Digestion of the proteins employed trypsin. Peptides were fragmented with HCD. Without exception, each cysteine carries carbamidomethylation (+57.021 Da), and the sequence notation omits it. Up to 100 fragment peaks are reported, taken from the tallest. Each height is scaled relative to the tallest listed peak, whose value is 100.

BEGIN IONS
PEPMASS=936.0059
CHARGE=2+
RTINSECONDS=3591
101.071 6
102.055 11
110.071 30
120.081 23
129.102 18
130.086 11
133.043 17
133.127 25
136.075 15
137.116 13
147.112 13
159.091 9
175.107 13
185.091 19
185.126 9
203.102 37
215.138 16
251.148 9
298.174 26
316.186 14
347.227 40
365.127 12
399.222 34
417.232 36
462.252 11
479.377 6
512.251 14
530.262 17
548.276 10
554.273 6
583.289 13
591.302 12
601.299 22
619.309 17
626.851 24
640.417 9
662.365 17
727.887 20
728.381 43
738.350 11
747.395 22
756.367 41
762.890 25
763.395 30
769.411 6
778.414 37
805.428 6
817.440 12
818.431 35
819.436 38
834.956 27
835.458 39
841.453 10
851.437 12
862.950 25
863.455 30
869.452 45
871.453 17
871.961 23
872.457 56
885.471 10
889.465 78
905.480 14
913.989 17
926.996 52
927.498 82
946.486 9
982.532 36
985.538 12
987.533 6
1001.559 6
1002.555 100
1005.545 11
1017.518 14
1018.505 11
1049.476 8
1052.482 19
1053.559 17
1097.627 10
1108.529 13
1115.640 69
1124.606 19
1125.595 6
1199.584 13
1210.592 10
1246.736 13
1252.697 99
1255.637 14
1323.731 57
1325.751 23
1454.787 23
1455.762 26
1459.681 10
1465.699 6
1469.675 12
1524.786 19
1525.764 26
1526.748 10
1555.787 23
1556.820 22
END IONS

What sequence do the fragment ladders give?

The precursor, m/z 936.0059 with charge state 2+, has neutral mass 1869.997 Da.

The y series goes from the C-terminus, and its starting value is water plus a proton (19.018):
y1 147.112: +128.094 = K
y3 347.227: +200.115 = a gap that fits L/I + S, or T + V (order open)
y4 462.252: +115.025 = D
y5 591.302: +129.050 = E
y6 747.395: +156.093 = R
y7 818.431: +71.036 = A
y8 889.465: +71.034 = A
y9 1002.555: +113.090 = L/I
y10 1115.640: +113.085 = L/I
y11 1252.697: +137.057 = H
y12 1323.731: +71.034 = A
y13 1454.787: +131.056 = M
Delta mass, final y ion to intact peptide (MH+): 416.22 = a stretch that the mass alone does not identify

b ladder, read from the N-terminal end, beginning with a proton (1.007):
b2 203.102: +202.095 = a gap that fits A + M, or T + T (order open)
b3 316.186: +113.084 = L/I
b4 417.232: +101.046 = T
b5 548.276: +131.044 = M
b6 619.309: +71.033 = A
b7 756.367: +137.058 = H
b8 869.452: +113.085 = L/I
b9 982.532: +113.080 = L/I
b10 1053.559: +71.027 = A
b11 1124.606: +71.047 = A
b? 1524.786: +400.180 = a stretch that the mass alone does not identify
Subtract the last b ion from the whole peptide (MH+, less water): 328.21 = a stretch that the mass alone does not identify

What the steps support is <202.095>LTMAHLLAARED<200.115>K; they leave the rest open. I and L are not distinguished.

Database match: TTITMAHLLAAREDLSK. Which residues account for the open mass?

TT weighs 202.095, for the gap of 202.095.
LS weighs 200.116, for the gap of 200.115.
Total: 1869.998 Da calculated, 1869.997 Da from the precursor.

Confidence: 99%
Peak annotations: [(147.112, "y1 +K"), (347.227, "y3 +LS"), (462.252, "y4 +D"), (591.302, "y5 +E"), (747.395, "y6 +R"), (818.431, "y7 +A"), (889.465, "y8 +A"), (1002.555, "y9 +L"), (1115.640, "y10 +L"), (1252.697, "y11 +H"), (626.851, "y11 2+"), (1323.731, "y12 +A"), (662.365, "y12 2+"), (1454.787, "y13 +M"), (727.887, "y13 2+"), (778.414, "y14 2+ +T"), (834.956, "y15 2+ +I"), (885.471, "y16 2+ +T"), (203.102, "b2 +TT"), (316.186, "b3 +I"), (417.232, "b4 +T"), (548.276, "b5 +M"), (619.309, "b6 +A"), (756.367, "b7 +H"), (869.452, "b8 +L"), (982.532, "b9 +L"), (1053.559, "b10 +A"), (1124.606, "b11 +A"), (1524.786, "b14 +RED"), (762.890, "b14 2+"), (819.436, "b15 2+ +L"), (862.950, "b16 2+ +S"), (129.102, "y1-H2O"), (130.086, "y1-NH3"), (871.453, "y8-H2O"), (985.538, "y9-NH3"), (1097.627, "y10-H2O"), (769.411, "y14-H2O 2+"), (185.091, "b2-H2O"), (298.174, "b3-H2O"), (399.222, "b4-H2O"), (530.262, "b5-H2O"), (601.299, "b6-H2O"), (738.350, "b7-H2O"), (851.437, "b8-H2O"), (175.107, "a2"), (841.453, "a8"), (926.996, "precursor-H2O 2+"), (927.498, "precursor-NH3 2+"), (185.126, "LA internal"), (215.138, "TI internal"), (251.148, "HL internal"), (102.055, "imm. E"), (110.071, "imm. H"), (763.395, "b14 2+ isotope"), (835.458, "y15 2+ isotope"), (863.455, "b16 2+ isotope")]